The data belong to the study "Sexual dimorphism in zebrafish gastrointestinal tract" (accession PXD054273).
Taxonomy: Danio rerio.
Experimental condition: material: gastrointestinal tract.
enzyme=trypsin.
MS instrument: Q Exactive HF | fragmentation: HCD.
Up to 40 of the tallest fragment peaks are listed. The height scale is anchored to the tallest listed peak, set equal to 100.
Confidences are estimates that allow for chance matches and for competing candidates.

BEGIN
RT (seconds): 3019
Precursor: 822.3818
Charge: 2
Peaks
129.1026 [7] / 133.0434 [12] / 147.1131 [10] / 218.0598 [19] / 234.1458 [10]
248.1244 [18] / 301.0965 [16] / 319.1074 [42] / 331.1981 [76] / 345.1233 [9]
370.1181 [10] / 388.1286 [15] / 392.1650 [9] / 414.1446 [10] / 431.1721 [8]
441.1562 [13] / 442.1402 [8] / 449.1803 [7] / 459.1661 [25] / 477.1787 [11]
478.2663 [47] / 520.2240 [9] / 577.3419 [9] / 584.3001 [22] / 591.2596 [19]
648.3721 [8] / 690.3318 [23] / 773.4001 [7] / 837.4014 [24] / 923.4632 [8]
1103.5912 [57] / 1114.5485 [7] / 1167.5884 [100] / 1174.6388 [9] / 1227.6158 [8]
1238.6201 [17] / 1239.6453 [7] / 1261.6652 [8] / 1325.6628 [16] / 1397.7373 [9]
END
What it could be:
1. C(+57.02)GTSAPFM(+15.99)QAVFPSK, high, 99%
Mass error: +0.4 ppm | Intensity explained: 80% | Bond coverage: 11 of 14 | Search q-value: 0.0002 | From protein: Venom phosphodiesterase CdcPDE (LOC100536156, A0AC58HZM9) | Taxon: Danio rerio | Neutral mass: 1642.749 Da | Order not shown by the fragments: C1-G2, P6-F7, M8-Q9
Ions assigned:
- 147.1131: y1
- 234.1458: y2
- 331.1981: y3
- 478.2663: y4
- 577.3419: y5
- 648.3721: y6
- 923.4632: y8
- 1167.5884: y10
- 584.3001: y10^2
- 1238.6201: y11
- 1325.6628: y12
- 218.0598: b2
- 319.1074: b3
- 477.1787: b5
- 129.1026: y1-H2O
- 1103.5912: y10-CH4SO
- 1261.6652: y12-CH4SO
- 301.0965: b3-H2O
- 388.1286: b4-H2O
- 459.1661: b5-H2O
- 133.0434: a1
- 449.1803: a5
- 392.1650: int. PFM(+15.99)
- 520.2240: int. PFM(+15.99)Q
- 591.2596: int. PFM(+15.99)QA
- 690.3318: int. PFM(+15.99)QAV